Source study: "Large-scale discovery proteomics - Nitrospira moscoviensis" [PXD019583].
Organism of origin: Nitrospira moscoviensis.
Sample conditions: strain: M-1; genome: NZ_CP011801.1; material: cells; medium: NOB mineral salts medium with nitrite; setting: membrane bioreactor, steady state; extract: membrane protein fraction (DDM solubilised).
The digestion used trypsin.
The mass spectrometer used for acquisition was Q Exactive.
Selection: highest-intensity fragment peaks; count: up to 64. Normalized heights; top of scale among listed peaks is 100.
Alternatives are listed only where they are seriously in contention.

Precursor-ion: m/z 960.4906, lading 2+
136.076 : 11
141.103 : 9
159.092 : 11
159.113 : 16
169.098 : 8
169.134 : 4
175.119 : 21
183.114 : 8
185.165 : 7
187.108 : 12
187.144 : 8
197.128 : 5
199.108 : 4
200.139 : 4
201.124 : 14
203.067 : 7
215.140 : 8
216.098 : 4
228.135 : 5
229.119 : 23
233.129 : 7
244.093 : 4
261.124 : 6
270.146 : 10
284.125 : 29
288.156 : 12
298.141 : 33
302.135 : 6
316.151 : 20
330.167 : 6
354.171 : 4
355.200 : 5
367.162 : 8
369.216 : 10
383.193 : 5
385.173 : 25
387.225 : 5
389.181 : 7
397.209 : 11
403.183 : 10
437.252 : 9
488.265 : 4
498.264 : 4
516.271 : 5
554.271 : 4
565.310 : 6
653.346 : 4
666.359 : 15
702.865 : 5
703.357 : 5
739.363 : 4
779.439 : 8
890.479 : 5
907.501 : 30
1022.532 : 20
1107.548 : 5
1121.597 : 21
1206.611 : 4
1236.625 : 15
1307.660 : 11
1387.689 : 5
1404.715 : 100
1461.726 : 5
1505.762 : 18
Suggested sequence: IDSVTPADVDQITQYVR - 0.99
Modifications: none
Error: +1.6 ppm
Share of listed intensity explained: 83%
Bond coverage: 14 of 16
Species: Nitrospira moscoviensis
Neutral mass: 1918.967 Da
Order not fixed by the main ion series: I1-D2, Y15-V16
Annotated peaks:
136.076 : 11 [immonium Y]
141.103 : 9 [PA-CO internal]
159.092 : 11 [?]
159.113 : 16 [SV-CO internal]
169.098 : 8 [PA internal]
169.134 : 4 [?]
175.119 : 21 [y_1]
183.114 : 8 [?]
185.165 : 7 [?]
187.108 : 12 [SV internal]
187.144 : 8 [IT-CO internal]
197.128 : 5 [IT-H2O internal]
199.108 : 4 [TP internal]
200.139 : 4 [?]
201.124 : 14 [a_2]
203.067 : 7 [DS internal]
215.140 : 8 [IT internal]
216.098 : 4 [DQ-CO internal]
228.135 : 5 [?]
229.119 : 23 [b_2]
233.129 : 7 [?]
244.093 : 4 [DQ internal]
261.124 : 6 [?]
270.146 : 10 [TPA internal]
284.125 : 29 [PAD internal]
288.156 : 12 [a_3]
298.141 : 33 [b_3-H2O]
302.135 : 6 [DSV internal]
316.151 : 20 [b_3]
330.167 : 6 [?]
354.171 : 4 [?]
355.200 : 5 [?]
367.162 : 8 [?]
369.216 : 10 [VTPA internal]
383.193 : 5 [PADV internal]
385.173 : 25 [TPAD internal]
387.225 : 5 [?]
389.181 : 7 [?]
397.209 : 11 [b_4-H2O]
403.183 : 10 [DSVT internal]
437.252 : 9 [y_3]
488.265 : 4 [?]
498.264 : 4 [?]
516.271 : 5 [b_5]
554.271 : 4 [?]
565.310 : 6 [y_4]
653.346 : 4 [?]
666.359 : 15 [y_5]
702.865 : 5 [y_12++]
703.357 : 5 [?]
739.363 : 4 [?]
779.439 : 8 [y_6]
890.479 : 5 [y_7-NH3]
907.501 : 30 [y_7]
1022.532 : 20 [y_8]
1107.548 : 5 [?]
1121.597 : 21 [y_9]
1206.611 : 4 [?]
1236.625 : 15 [y_10]
1307.660 : 11 [y_11]
1387.689 : 5 [y_12-NH3]
1404.715 : 100 [y_12]
1461.726 : 5 [?]
1505.762 : 18 [y_13]